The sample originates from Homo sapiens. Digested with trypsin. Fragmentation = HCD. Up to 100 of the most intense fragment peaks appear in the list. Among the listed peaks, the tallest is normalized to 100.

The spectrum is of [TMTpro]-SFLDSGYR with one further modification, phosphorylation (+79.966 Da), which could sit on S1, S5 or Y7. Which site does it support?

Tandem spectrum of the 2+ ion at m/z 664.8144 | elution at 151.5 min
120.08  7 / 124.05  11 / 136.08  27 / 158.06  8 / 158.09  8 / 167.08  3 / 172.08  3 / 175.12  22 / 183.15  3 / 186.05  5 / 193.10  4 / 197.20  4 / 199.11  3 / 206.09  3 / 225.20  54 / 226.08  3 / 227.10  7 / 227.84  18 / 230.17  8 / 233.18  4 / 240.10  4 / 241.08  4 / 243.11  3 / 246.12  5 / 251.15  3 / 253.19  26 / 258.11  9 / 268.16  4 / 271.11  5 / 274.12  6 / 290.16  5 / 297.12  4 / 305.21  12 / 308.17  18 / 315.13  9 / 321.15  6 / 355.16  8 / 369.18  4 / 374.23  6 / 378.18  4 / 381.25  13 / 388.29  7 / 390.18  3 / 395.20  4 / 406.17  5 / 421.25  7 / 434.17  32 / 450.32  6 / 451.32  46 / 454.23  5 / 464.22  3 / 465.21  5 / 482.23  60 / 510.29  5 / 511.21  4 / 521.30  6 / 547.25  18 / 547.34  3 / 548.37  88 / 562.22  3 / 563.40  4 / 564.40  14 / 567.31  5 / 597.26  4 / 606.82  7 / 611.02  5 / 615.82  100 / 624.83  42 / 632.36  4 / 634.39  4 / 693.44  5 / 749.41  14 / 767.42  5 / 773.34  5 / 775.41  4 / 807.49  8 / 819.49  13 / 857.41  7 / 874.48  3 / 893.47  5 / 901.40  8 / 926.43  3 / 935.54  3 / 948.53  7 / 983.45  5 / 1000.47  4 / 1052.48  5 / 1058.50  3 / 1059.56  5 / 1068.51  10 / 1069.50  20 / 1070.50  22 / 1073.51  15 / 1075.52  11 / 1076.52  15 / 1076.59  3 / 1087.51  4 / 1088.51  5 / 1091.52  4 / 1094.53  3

S1 bears the modification, and the peptide is [TMTpro]-S[Phospho]FLDSGYR. Supporting ion data: y4 at 482.23, y5 at 597.26 and y7 at 857.41. Fit: S1, not S5. y4 at 482.23, y5 at 597.26 and y7 at 857.41: consistent with S1, not with Y7.

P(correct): 99%
Ions assigned: [(175.12, "y1"), (395.20, "y3"), (482.23, "y4"), (597.26, "y5"), (857.41, "y7"), (158.09, "y1-NH3"), (321.15, "y2-NH3"), (378.18, "y3-NH3"), (464.22, "y4-H2O"), (465.21, "y4-NH3"), (521.30, "b2-H3PO4"), (634.39, "b3-H3PO4"), (749.41, "b4-H3PO4"), (893.47, "b6-H3PO4"), (615.82, "precursor-H3PO4 2+"), (120.08, "immonium F"), (136.08, "immonium Y"), (305.21, "whole tag")]